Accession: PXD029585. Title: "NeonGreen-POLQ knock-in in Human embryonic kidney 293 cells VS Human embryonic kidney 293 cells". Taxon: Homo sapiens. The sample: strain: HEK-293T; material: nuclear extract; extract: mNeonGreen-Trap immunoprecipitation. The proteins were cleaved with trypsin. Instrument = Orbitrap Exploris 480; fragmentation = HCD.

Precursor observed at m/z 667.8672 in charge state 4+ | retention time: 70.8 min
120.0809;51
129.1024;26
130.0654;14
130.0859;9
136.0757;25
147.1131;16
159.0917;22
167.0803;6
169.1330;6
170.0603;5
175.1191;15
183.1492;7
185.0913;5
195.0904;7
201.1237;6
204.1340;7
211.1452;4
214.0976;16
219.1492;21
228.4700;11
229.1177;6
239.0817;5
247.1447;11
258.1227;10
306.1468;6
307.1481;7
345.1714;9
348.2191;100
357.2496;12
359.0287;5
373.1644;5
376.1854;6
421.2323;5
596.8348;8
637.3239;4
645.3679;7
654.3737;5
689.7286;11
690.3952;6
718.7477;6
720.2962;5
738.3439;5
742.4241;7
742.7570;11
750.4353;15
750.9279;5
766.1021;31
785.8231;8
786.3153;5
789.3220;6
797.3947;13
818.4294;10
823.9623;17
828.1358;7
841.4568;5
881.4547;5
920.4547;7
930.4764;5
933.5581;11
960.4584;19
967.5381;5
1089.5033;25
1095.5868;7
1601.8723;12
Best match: WWAASPAPARLPSSLLGPDPRPGLR (probable, 90%)
Modifications: none
Formula: C123H190N36O31
Monoisotopic mass: 2667.4398 Da
Precursor mass error: -0.0 ppm
Cleavages seen: 7 of 24
Organism: Homo sapiens
Marked peaks: 159.0917 (immonium W), 175.1191 (y1+), 345.1714 (a2+), 348.2191 (y6++), 373.1644 (b2+), 689.7286 (y20+++), 718.7477 (y21+++), 742.4241 (y22+++), 742.7570 (y22+++ M+1), 766.1021 (y23+++), 828.1358 (y24+++), 920.4547 (b9-H2O+)
Probably mixed in: VFEYMSYLQR (2+, m/z 668.32): 247.1447 (b2+), 376.1854 (b3+), 797.3947 (y6+), 960.4584 (y7+), 1089.5033 (y8+)